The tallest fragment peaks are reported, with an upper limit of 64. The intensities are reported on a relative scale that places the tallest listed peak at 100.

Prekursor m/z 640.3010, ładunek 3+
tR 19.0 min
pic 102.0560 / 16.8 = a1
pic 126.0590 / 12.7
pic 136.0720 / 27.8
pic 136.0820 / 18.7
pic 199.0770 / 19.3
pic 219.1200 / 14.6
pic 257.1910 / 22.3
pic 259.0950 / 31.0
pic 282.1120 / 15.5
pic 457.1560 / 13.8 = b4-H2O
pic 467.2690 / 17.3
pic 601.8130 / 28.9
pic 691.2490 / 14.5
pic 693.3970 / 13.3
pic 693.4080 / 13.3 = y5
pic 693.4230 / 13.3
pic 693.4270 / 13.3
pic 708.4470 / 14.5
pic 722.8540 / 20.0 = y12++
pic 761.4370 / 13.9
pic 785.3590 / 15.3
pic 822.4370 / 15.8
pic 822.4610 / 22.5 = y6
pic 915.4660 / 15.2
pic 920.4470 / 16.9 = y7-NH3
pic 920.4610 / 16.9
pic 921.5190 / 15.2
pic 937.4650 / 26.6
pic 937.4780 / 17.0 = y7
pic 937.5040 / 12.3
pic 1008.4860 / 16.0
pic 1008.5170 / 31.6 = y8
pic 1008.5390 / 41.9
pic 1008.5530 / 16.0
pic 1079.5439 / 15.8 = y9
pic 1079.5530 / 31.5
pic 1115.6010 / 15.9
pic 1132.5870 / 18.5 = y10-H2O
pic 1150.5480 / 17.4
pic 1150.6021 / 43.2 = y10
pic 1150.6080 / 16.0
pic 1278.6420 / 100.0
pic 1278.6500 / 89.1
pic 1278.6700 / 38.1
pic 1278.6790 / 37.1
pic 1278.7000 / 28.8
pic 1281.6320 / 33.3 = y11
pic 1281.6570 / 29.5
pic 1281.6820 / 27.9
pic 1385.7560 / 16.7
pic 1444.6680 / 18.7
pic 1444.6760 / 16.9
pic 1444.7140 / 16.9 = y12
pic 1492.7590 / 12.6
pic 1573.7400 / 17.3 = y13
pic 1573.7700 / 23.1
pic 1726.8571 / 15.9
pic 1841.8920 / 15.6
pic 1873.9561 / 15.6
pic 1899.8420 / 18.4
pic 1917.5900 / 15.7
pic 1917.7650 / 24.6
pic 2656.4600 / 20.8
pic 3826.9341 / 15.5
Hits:
  ESEEYMAAADEYNRLK - 0.90
Mods: none | Formula: C81H123N21O31S | Theoretical neutral mass: 1917.8415 Da | Mass error: +20.7 ppm | Explained intensity: 21% | Bonds covered: 9 of 15 | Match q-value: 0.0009 | Protein: Occludin (OCLN, Q16625) | Organism: Homo sapiens | Residues whose order the peaks leave open: E1-E3, Y12-K16

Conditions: Sample source (organism): Homo sapiens. Sample details: run type: fraction series; strain: IHW09063; material: HLA-homozygous B lymphoblastoid cells; medium: RPMI with 15% fetal bovine serum and sodium pyruvate; extract: HLA-DQ-bound peptides (SPVL3 antibody affinity eluate); fraction: RP-HPLC fraction 20. Which protease was used? None; the peptides were measured undigested. The data come from TripleTOF 5600.